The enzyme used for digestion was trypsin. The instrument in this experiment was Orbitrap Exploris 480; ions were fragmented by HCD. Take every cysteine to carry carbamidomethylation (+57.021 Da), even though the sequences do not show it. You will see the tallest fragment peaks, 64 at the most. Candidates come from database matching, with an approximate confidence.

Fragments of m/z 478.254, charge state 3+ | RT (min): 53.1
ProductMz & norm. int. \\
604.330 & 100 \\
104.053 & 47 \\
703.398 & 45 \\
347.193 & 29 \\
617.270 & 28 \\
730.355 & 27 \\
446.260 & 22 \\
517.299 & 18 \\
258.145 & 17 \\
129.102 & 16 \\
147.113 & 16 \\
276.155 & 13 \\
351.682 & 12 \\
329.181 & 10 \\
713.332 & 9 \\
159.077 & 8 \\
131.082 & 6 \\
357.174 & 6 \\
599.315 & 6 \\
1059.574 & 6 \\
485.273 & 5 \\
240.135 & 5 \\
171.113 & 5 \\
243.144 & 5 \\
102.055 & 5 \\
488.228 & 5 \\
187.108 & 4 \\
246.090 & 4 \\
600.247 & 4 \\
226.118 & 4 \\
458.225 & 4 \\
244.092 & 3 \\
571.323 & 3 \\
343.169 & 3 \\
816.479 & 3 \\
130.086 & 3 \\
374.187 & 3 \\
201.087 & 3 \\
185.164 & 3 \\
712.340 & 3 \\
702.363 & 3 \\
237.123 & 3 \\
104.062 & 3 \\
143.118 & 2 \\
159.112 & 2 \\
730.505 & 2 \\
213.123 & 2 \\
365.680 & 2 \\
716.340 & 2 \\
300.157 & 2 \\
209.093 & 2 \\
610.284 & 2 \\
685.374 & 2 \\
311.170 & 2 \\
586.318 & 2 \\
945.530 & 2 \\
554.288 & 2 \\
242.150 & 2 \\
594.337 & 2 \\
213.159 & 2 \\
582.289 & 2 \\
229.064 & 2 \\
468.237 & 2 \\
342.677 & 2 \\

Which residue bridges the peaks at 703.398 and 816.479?
The residue matching the gap of 113.081 is leucine or isoleucine (L/I), residue mass 113.084.

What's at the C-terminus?
It is lysine (K).

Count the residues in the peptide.
13 residues.

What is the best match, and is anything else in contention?
MNKNELVSAVAEK
Confidence in the match: near certain

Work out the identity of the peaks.
102.055 -> immonium E, 104.053 -> immonium M, 129.102 -> y1-H2O, 130.086 -> y1-NH3, 131.082 -> SA-CO internal, 143.118 -> AV-CO internal, 147.113 -> y1, 159.077 -> SA internal, 159.112 -> VS-CO internal, 171.113 -> AV internal, 185.164 -> LV-CO internal, 187.108 -> VS internal, 201.087 -> AE internal, 213.159 -> LV internal, 229.064 -> b2-NH3, 242.150 -> AVA internal, 243.144 -> NK internal, 244.092 -> NE internal, 246.090 -> b2, 258.145 -> y2-H2O, 276.155 -> y2, 300.157 -> VAE internal, 329.181 -> y3-H2O, 347.193 -> y3, 357.174 -> NEL internal, 365.680 -> b6 2+, 374.187 -> b3, 446.260 -> y4, 485.273 -> KNEL internal, 488.228 -> b4, 517.299 -> y5, 586.318 -> y6-H2O, 594.337 -> y11 2+, 600.247 -> b5-NH3, 604.330 -> y6, 617.270 -> b5, 702.363 -> a6, 703.398 -> y7, 712.340 -> b6-H2O, 713.332 -> b6-NH3, 730.355 -> b6, 816.479 -> y8, 945.530 -> y9, 1059.574 -> y10

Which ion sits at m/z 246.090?
The peak at m/z 246.090 belongs to b2, i.e. the first 2 residues (MN), charge 1+.

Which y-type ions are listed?
y1, y2, y3, y4, y5, y6, y7, y8, y9, y10 and y11.

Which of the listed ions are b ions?
b2, b3, b4, b5 and b6.